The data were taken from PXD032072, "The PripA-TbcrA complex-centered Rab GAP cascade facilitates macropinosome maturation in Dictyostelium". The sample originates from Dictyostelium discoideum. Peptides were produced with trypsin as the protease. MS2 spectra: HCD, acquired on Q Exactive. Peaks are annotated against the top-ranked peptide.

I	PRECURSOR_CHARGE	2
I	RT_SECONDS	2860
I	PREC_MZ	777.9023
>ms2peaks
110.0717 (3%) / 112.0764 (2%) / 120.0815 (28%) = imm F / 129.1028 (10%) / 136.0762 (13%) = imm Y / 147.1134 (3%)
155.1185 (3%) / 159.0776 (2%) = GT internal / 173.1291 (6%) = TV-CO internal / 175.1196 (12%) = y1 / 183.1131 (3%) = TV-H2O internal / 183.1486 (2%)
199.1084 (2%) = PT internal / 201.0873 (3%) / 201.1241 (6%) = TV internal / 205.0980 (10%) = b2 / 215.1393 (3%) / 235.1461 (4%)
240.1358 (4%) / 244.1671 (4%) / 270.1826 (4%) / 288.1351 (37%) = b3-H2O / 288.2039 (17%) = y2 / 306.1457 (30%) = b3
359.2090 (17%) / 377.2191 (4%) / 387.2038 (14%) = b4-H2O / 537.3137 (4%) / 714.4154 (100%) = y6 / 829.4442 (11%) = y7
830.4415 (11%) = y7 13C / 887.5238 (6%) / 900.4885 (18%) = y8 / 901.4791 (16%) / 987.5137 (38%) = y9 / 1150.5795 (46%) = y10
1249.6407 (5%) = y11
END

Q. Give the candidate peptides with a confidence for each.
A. FGTVYSADPTVEIR [near certain]

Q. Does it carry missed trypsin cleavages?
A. No site was missed.